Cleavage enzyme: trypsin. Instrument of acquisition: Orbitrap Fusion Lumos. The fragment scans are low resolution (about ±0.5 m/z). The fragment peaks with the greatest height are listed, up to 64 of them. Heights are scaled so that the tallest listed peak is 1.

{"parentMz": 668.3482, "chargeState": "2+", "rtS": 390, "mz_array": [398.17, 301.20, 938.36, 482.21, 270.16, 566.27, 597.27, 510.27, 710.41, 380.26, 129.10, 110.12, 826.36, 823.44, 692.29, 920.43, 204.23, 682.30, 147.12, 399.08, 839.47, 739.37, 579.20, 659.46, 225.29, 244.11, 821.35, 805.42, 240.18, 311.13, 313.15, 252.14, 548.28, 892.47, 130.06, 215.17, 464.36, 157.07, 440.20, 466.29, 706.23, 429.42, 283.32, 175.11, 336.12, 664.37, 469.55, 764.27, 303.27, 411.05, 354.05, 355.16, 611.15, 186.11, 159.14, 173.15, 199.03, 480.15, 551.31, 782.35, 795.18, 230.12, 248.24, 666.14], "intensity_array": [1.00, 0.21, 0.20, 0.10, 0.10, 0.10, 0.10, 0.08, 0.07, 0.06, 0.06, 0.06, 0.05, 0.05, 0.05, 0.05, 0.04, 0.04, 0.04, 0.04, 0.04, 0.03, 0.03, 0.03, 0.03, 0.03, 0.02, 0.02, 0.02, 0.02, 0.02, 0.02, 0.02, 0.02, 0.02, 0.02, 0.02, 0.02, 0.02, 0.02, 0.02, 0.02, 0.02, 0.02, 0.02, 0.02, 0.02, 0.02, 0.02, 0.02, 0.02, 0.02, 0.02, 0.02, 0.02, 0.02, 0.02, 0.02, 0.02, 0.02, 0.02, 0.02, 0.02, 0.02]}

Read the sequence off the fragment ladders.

Precursor m/z 668.3482, charge 2+, neutral mass 1334.682 Da.

y series | from C-terminus | start H2O + H+ (19.018):
y1 147.12: +128.10 = K/Q
y2 204.23: +57.11 = G
y3 301.20: +96.97 = P
y4 398.17: +96.97 = P
y ion 739.37: +341.20 = unidentified residues
y ion 826.36: +86.99 = S
MH+ exceeds the last y ion by 509.33, corresponding to unidentified residues

b ladder as read from the N-terminus, with a proton (1.007) as the base:
b ion 157.07: +156.06 = a gap (could be R, or G + V, in either order)
b ion 244.11: +87.04 = S
b ion 510.27: +266.16 = a gap (could be E + H, in either order)
b ion 597.27: +87.00 = S
b ion 710.41: +113.14 = L/I
b ion 823.44: +113.03 = L/I
b ion 938.36: +114.92 = D

These steps get as far as <156.06>S<266.16>SLLDPPG(K/Q), leaving the gaps open. Leu and Ile weigh the same, so both are written L.

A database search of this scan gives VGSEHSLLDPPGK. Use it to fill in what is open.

VG accounts for the 156.06 gap (calc. 156.090).
EH accounts for the 266.16 gap (calc. 266.102).
The whole peptide comes to 1334.683 Da, against 1334.682 measured.

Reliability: 99%
Labelled peaks:
- 147.12: y1+
- 204.23: y2+
- 301.20: y3+
- 398.17: y4+
- 739.37: y7+
- 826.36: y8+
- 157.07: b2+
- 244.11: b3+
- 510.27: b5+
- 597.27: b6+
- 710.41: b7+
- 823.44: b8+
- 938.36: b9+
- 380.26: y4-H2O+
- 579.20: b6-H2O+
- 692.29: b7-H2O+
- 805.42: b8-H2O+
- 920.43: b9-H2O+
- 482.21: a5+ or y9++
- 659.46: precursor-H2O++
- 110.12: imm. H
- 399.08: y4+ 13C